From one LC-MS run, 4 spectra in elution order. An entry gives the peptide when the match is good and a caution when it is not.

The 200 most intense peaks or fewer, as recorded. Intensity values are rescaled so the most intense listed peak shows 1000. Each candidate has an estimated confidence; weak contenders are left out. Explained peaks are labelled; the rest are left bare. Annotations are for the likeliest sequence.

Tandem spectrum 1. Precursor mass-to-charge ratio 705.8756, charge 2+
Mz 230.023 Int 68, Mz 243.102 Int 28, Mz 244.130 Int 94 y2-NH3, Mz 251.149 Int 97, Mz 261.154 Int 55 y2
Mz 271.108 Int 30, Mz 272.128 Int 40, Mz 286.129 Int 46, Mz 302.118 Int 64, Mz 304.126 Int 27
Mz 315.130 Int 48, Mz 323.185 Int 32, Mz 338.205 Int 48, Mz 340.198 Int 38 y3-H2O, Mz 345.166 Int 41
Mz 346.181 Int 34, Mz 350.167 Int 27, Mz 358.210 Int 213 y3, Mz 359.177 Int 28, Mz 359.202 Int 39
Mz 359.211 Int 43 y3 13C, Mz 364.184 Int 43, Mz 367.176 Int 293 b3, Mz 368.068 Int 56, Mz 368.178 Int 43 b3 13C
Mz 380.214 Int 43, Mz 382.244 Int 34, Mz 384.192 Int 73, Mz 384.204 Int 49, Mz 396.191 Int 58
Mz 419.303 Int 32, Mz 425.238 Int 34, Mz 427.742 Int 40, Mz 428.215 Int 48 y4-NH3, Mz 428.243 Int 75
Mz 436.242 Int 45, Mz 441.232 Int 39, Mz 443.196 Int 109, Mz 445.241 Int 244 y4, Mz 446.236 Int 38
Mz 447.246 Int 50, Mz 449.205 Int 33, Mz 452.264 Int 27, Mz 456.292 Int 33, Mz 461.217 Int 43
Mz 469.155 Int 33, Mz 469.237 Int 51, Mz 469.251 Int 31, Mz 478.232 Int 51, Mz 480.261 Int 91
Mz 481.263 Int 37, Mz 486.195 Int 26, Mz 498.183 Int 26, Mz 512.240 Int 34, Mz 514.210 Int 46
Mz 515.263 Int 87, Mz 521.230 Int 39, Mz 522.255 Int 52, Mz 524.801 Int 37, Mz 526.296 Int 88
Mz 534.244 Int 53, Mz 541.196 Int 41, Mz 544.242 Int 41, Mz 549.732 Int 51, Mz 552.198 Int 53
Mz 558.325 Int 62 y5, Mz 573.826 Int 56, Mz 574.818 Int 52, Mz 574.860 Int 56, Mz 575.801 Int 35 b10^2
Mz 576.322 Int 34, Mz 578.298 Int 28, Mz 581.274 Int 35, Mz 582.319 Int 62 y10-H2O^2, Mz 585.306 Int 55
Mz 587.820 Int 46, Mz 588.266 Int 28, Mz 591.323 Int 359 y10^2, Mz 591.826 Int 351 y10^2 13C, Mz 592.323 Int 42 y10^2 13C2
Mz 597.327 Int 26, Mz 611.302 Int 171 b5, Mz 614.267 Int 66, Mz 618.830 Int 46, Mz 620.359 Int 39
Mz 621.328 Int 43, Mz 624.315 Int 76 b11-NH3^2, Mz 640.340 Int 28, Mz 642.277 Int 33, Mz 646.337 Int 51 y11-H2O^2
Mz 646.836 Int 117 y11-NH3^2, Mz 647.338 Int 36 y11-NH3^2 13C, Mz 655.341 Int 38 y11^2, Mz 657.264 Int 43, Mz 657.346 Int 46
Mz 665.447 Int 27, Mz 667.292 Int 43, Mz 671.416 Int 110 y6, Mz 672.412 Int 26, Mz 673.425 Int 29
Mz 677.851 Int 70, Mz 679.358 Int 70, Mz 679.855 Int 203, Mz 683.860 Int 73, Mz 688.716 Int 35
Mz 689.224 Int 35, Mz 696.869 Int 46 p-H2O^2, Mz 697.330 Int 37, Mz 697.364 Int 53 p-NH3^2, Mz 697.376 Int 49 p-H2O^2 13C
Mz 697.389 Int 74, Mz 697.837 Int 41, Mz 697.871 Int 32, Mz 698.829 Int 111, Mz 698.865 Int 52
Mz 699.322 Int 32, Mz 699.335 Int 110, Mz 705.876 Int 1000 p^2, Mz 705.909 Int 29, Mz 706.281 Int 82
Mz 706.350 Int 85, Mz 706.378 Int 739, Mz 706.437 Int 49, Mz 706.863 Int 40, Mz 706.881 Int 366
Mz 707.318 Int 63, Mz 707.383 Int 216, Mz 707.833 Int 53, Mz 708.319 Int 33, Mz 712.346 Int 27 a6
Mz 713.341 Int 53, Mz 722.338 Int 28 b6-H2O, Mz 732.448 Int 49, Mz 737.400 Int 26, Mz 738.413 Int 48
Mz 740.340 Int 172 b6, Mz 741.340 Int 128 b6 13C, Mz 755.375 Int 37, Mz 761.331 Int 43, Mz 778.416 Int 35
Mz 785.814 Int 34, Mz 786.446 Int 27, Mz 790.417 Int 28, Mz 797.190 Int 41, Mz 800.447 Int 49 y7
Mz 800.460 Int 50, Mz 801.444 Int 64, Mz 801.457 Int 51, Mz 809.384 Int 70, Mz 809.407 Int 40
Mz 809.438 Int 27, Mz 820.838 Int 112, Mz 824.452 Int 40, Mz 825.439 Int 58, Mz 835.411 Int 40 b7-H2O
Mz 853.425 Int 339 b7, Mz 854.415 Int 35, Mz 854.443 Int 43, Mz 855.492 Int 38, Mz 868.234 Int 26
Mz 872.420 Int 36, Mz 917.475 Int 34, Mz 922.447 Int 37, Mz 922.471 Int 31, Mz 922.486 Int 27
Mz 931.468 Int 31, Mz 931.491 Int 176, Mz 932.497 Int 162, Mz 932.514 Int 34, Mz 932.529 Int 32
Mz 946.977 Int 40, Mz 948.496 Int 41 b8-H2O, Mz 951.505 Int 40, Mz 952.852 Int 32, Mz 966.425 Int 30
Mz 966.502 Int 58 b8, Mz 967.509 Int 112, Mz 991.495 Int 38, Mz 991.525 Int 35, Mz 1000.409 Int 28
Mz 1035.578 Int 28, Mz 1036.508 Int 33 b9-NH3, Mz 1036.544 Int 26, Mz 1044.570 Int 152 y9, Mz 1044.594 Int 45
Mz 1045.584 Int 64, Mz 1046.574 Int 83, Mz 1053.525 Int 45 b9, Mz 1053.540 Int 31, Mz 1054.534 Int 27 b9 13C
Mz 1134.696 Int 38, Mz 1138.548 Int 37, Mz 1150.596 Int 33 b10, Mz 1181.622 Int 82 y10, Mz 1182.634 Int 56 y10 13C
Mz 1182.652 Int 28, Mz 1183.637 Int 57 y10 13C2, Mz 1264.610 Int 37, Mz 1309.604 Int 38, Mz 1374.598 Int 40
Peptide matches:
1. TQHMIEIISPNK 70%
2. TQHIMEIISPNK 25%

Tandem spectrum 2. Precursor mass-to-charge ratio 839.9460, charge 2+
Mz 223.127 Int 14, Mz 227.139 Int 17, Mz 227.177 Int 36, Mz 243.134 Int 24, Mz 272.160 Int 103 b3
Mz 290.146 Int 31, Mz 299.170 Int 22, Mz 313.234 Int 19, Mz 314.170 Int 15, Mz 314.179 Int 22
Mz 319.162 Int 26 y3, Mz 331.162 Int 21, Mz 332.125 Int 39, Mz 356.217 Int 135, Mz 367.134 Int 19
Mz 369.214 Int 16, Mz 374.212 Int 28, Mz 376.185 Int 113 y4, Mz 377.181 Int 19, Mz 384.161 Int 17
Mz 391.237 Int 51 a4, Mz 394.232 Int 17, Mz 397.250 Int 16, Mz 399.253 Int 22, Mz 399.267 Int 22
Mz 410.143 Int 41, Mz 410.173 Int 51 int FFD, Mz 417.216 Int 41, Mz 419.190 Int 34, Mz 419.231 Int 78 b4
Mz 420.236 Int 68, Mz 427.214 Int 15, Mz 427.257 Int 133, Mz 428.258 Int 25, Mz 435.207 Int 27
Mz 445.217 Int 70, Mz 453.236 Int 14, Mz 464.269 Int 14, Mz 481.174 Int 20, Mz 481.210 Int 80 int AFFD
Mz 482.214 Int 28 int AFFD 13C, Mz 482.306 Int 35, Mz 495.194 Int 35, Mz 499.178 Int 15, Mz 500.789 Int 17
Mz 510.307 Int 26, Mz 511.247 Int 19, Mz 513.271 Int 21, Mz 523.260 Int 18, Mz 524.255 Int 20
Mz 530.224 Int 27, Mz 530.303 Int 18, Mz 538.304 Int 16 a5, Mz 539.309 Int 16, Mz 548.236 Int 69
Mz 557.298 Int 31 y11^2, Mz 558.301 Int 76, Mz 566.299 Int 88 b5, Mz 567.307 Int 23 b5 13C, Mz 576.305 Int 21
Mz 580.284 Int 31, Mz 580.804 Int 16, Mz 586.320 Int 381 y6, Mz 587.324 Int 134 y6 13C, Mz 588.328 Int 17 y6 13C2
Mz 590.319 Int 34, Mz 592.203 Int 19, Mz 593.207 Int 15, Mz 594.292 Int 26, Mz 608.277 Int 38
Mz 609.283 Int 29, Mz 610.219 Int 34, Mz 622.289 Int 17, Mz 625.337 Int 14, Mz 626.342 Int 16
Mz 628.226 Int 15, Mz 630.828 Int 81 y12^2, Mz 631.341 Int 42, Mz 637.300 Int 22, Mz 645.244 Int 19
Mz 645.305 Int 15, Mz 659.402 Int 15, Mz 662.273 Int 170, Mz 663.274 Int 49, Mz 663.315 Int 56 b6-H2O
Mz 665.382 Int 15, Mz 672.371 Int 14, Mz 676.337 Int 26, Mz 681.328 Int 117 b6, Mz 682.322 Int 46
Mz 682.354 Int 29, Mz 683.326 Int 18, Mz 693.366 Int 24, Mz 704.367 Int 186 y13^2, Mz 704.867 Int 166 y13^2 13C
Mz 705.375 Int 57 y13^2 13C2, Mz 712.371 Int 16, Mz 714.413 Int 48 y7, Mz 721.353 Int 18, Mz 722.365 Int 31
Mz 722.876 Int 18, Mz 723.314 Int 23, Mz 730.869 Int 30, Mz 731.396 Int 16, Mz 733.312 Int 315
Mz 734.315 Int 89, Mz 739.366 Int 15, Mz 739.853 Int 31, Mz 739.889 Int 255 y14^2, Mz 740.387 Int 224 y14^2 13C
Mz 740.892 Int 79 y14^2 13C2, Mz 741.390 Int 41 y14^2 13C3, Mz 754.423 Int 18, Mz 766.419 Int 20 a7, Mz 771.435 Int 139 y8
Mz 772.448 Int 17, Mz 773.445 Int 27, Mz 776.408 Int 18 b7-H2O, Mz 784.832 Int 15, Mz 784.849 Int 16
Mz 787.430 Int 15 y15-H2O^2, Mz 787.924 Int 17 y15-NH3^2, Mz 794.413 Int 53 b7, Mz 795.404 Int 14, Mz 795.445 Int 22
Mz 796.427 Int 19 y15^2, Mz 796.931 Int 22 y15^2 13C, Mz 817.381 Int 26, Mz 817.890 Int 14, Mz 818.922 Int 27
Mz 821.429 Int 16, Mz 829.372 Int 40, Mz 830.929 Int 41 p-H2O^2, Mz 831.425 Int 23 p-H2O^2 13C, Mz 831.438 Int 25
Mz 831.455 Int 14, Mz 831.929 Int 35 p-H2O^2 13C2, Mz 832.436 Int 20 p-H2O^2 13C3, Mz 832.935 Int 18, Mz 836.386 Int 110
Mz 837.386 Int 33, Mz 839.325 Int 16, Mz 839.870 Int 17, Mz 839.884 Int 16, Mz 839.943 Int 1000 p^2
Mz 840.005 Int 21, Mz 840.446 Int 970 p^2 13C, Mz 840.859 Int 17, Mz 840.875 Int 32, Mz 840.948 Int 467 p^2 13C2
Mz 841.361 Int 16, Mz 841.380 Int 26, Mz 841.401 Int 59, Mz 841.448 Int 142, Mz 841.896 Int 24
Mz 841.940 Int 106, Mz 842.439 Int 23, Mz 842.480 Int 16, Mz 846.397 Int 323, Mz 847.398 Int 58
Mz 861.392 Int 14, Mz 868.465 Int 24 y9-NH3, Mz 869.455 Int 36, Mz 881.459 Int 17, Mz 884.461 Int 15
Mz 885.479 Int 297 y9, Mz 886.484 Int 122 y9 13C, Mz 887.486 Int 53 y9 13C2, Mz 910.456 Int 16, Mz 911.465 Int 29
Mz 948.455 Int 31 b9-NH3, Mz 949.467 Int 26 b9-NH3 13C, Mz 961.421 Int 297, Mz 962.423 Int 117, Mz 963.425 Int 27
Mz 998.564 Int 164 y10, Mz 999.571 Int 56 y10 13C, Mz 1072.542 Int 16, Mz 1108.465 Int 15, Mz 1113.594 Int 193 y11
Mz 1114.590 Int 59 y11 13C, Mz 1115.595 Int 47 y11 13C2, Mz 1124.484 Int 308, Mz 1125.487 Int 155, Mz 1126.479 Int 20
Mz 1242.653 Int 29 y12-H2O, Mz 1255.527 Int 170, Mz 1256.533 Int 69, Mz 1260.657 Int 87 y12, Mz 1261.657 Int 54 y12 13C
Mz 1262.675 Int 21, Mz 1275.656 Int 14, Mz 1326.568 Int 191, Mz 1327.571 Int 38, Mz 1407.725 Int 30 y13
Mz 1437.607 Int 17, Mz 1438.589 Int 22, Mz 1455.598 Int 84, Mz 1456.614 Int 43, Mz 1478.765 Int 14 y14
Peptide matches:
1. SIAFFDINGKPIGDGK 99%
Calculated mass: 1677.8726 Da; Precursor error: +2.9 ppm; Matched intensity: 53%

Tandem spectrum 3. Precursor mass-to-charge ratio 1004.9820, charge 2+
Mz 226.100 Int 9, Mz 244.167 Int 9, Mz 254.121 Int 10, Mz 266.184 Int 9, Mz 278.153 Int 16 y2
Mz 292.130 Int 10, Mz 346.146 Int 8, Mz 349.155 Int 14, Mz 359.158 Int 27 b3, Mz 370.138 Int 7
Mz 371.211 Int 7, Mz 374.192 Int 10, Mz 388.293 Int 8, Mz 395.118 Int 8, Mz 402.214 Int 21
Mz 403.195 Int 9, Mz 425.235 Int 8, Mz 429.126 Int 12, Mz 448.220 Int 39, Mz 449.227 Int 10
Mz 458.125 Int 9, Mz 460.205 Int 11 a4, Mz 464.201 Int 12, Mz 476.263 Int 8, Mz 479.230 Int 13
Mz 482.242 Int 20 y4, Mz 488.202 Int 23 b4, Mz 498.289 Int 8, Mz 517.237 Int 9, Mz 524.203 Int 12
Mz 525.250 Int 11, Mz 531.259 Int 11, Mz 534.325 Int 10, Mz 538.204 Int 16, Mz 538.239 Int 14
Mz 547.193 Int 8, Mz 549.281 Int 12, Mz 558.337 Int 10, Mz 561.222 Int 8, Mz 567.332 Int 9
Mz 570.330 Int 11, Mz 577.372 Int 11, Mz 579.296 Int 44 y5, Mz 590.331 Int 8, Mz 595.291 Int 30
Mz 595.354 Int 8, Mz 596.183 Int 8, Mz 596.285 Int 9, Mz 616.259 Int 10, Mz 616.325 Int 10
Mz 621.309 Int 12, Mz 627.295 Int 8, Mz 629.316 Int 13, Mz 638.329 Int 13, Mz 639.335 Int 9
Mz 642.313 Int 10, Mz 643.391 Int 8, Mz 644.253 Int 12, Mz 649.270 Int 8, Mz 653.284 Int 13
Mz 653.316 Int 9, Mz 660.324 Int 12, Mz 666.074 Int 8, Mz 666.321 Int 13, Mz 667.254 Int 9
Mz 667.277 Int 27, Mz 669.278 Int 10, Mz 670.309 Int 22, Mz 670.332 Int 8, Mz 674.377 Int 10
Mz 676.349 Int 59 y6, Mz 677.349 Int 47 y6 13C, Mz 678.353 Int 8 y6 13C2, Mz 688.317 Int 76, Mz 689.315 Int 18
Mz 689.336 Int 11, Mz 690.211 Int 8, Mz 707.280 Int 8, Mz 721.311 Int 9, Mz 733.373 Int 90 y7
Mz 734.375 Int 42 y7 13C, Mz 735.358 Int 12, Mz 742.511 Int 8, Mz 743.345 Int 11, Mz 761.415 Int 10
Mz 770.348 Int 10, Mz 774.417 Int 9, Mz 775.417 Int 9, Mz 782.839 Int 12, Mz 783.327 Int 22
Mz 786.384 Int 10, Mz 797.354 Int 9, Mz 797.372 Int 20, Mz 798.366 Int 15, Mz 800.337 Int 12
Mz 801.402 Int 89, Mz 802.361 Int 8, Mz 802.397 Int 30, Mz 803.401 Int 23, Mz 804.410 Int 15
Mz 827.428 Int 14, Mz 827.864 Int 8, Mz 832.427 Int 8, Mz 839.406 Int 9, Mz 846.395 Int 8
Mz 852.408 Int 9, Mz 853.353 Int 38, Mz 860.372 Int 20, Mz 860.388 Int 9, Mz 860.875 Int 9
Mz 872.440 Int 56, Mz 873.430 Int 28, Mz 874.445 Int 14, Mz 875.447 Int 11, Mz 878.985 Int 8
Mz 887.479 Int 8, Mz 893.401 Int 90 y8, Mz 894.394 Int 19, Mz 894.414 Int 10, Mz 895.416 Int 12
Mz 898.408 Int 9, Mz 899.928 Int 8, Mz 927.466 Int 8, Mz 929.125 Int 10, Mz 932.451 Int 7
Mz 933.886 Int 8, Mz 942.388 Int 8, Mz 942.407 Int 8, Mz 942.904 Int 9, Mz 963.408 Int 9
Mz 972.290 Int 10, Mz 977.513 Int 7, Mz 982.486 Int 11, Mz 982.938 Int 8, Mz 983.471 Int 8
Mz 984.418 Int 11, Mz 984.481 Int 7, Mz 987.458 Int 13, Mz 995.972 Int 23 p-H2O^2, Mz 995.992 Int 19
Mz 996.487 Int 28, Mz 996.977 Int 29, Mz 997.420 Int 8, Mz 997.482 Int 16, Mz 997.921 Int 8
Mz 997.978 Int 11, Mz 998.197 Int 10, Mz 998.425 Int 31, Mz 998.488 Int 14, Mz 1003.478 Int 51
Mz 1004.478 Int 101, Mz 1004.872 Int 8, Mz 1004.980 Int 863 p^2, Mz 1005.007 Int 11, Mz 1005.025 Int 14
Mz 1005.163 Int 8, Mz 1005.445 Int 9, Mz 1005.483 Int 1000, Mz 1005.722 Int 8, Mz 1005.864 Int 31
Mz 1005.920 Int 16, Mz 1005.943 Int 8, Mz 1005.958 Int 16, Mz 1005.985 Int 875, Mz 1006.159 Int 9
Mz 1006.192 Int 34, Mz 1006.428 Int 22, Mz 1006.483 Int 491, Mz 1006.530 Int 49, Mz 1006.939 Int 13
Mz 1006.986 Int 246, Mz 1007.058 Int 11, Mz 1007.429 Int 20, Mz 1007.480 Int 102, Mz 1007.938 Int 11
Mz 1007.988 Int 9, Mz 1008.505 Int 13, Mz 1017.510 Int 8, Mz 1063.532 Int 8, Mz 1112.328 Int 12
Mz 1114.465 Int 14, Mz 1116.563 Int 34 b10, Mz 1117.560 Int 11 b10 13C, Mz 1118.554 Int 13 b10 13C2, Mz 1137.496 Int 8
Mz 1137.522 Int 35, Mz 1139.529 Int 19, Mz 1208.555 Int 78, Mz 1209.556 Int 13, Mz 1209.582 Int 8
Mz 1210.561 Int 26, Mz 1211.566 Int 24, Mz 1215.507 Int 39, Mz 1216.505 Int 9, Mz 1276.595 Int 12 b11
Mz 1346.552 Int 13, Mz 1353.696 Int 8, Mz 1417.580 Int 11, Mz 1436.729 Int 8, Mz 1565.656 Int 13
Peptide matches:
1. KDDEGLLVM[Oxidation]VC[Carbamidomethyl]GPPGFMK 90%
Calculated mass: 2007.9468 Da; Precursor error: +1.3 ppm; Matched intensity: 21%

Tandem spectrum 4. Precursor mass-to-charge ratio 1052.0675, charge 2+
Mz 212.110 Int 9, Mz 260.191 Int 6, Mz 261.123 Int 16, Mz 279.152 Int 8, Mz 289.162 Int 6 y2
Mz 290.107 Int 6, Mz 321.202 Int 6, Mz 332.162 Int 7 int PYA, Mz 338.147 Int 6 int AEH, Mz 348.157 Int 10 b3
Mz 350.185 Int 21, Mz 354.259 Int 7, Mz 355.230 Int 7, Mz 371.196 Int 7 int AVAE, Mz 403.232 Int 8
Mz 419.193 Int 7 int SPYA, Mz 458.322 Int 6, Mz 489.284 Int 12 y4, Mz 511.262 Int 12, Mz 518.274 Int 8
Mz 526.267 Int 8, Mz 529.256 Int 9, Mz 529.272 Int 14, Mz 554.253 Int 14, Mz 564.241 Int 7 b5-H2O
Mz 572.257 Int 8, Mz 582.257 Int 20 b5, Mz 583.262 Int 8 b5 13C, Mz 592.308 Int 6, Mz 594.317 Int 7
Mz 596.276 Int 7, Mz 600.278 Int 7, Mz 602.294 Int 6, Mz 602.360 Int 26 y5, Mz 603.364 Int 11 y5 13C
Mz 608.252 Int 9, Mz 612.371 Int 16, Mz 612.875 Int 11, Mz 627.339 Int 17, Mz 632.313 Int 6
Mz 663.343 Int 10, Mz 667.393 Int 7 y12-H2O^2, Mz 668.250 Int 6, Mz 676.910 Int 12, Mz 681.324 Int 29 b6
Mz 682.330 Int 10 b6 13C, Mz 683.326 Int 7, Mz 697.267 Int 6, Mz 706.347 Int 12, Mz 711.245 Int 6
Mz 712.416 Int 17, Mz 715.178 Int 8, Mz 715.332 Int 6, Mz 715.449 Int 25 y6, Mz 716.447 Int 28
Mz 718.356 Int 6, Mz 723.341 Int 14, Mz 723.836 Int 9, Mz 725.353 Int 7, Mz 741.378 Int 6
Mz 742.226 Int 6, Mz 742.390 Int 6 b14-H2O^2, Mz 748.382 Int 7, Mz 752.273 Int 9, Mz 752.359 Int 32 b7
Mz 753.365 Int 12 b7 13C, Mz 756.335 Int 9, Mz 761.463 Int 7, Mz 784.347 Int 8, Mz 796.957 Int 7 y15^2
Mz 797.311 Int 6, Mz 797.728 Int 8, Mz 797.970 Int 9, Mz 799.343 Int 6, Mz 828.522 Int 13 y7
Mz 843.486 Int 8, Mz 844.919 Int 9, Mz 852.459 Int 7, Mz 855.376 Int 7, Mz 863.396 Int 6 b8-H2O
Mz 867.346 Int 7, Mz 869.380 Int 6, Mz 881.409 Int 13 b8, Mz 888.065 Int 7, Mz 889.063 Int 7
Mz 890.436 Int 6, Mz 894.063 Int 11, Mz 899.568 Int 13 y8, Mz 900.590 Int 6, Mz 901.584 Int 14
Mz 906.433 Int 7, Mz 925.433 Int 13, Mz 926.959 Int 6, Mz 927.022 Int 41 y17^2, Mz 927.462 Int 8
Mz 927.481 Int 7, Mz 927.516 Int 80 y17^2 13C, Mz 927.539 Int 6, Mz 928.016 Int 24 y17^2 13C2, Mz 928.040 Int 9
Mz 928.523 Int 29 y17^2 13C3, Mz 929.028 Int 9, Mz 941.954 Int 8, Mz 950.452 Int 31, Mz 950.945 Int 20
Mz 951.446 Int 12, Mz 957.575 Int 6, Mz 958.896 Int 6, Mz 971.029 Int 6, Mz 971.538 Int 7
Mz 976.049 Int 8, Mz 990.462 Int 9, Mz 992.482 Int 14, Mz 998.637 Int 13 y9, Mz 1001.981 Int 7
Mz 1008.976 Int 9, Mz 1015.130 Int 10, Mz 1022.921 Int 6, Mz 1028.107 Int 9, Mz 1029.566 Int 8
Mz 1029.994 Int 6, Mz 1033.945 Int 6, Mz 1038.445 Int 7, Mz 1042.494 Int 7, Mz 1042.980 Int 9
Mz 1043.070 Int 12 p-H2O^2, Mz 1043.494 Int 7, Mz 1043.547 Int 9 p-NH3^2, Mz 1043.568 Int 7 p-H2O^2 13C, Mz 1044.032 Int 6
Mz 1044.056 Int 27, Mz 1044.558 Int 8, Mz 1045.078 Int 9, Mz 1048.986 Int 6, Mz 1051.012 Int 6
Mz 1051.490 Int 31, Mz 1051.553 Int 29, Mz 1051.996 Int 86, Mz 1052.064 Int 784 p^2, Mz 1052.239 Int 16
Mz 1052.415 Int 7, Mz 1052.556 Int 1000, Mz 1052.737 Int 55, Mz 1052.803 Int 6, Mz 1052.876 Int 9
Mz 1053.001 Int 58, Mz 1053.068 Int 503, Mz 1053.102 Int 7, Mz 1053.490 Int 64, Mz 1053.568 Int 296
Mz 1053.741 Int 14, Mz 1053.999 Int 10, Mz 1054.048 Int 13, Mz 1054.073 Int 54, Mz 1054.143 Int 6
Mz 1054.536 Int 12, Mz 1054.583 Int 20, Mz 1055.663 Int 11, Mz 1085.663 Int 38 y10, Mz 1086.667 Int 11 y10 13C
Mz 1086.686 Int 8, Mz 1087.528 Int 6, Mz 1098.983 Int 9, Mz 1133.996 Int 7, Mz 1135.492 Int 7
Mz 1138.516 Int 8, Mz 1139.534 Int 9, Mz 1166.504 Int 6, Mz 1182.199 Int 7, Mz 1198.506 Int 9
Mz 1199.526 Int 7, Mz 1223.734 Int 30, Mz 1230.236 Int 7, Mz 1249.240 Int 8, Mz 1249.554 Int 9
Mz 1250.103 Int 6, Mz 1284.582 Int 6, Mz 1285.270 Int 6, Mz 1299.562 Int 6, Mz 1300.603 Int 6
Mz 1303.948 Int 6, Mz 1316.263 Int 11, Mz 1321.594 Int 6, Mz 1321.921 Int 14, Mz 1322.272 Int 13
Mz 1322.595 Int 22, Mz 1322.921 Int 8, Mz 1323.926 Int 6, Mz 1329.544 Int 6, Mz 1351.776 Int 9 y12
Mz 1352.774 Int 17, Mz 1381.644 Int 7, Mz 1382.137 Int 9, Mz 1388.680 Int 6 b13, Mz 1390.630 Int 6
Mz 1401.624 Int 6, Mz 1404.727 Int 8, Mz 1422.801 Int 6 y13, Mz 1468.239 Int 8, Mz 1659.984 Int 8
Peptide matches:
1. YSPYAVAEHSVALLLSLNR 99%
Calculated mass: 2102.1160 Da; Precursor error: +2.1 ppm; Matched intensity: 28%

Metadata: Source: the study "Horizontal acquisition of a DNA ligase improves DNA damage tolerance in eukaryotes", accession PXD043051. The sample derives from Adineta vaga. Sample conditions: material: whole animal soluble protein extract. Enzymatic digestion was performed using trypsin. Spectra from timsTOF Pro.